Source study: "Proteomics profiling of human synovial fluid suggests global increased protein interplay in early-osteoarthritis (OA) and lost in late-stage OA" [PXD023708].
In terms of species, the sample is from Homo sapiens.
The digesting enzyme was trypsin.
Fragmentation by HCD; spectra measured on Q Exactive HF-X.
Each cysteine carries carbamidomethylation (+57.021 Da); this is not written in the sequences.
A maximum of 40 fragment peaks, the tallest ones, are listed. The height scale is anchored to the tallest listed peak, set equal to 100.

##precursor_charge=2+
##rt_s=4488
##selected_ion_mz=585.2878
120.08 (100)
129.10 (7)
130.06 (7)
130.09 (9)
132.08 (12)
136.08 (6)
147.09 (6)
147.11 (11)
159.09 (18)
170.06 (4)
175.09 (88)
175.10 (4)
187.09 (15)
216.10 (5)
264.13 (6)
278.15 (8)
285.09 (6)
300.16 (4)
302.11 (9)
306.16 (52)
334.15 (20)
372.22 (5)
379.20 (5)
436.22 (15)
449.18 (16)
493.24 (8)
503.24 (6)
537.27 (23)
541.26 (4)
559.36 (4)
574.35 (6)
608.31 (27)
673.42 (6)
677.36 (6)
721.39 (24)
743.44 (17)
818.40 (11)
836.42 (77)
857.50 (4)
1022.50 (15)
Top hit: FWDLATGTMK
Confidence in the match: 99%
Not ruled out: none in contention
Mods: none
Molecular formula: C54H80N12O15S
Monoisotopic mass: 1168.5587 Da
Precursor error: +2.0 ppm
Bonds covered: 9 of 9
Termini: one end was not made by the enzyme
Order taken from the database: none
Labelled peaks: 120.08 [immonium F]; 836.42 [y8]; 306.16 [a2]; 608.31 [y6]; 721.39 [y7]; 537.27 [y5]; 334.15 [b2]; 159.09 [immonium W]; 449.18 [b3]; 1022.50 [y9]; 436.22 [y4]; 147.11 [y1]; 818.40 [y8-H2O]; 302.11 [int WD]; 130.09 [y1-NH3]; 278.15 [y2]; 129.10 [y1-H2O]; 503.24 [y9-NH3^2]; 379.20 [y3]; 300.16 [int DLA]